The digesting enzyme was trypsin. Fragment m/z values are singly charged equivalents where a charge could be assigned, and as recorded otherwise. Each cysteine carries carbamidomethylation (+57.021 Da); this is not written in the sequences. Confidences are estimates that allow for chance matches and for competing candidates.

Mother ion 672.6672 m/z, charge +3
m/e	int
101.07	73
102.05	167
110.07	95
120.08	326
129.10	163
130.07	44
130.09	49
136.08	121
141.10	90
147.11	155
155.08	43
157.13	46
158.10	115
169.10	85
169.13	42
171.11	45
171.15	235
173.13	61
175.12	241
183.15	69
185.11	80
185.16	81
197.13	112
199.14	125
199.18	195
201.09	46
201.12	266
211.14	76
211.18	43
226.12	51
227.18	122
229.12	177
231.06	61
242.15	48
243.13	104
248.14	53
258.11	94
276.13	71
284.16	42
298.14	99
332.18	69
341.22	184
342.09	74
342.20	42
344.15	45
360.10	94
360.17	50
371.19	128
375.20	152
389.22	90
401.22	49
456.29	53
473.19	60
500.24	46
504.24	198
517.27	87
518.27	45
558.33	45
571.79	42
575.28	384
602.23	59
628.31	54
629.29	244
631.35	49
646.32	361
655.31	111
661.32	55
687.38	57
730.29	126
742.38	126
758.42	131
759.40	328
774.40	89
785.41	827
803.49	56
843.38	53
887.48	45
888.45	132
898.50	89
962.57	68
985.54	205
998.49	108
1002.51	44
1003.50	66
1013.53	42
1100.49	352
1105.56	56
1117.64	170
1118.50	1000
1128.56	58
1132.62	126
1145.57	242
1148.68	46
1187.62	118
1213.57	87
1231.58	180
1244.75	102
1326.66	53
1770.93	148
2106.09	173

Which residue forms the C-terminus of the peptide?
Arginine, i.e. R.

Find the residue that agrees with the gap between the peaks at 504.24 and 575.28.
Gap 71.04: alanine (A), residue mass 71.04.

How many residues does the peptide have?
It has 17 residues.

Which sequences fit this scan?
{"QFIQELEDDILPAEAER": "very strong, 99%"}

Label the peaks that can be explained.
101.07 a1, 102.05 imm E, 120.08 imm F, 141.10 int. PA-CO, 169.10 int. PA, 175.12 y1, 183.15 int. LP-CO, 199.18 int. IL-CO, 201.09 int. AE, 201.12 int. DI-CO, 211.14 int. LP, 227.18 int. IL, 229.12 int. DI, 231.06 int. DD, 242.15 int. IQ, 243.13 int. EL, 248.14 a2, 258.11 int. QE, 276.13 b2, 298.14 int. PAE, 342.09 int. EDD-H2O, 342.20 int. DIL, 344.15 int. DDI, 360.10 int. EDD, 371.19 int. IQE, 375.20 y3, 389.22 b3, 473.19 int. LEDD, 504.24 y4, 517.27 b4, 575.28 y5, 628.31 b5-H2O, 646.32 b5, 655.31 y6-NH3, 742.38 b6-NH3, 759.40 b6, 785.41 y7, 888.45 b7, 898.50 y8, 1013.53 y9, 1100.49 b9-H2O, 1118.50 b9, 1128.56 y10, 1213.57 b10-H2O, 1231.58 b10, 1326.66 b11-H2O

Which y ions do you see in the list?
y1, y3, y4, y5, y7, y8, y9 and y10.

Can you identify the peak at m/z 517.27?
Ion b4 is the peak at m/z 517.27: the first 4 residues (QFIQ), charge 1+.

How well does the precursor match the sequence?
The deviation from the calculated m/z of 672.6689 is -2.5 ppm.

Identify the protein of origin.
Serrate RNA effector molecule isoform X1 (LOC104214238, A0A1U7VB37, Nicotiana sylvestris), residues 212 to 228 (not unique: other genes encoding it, 2).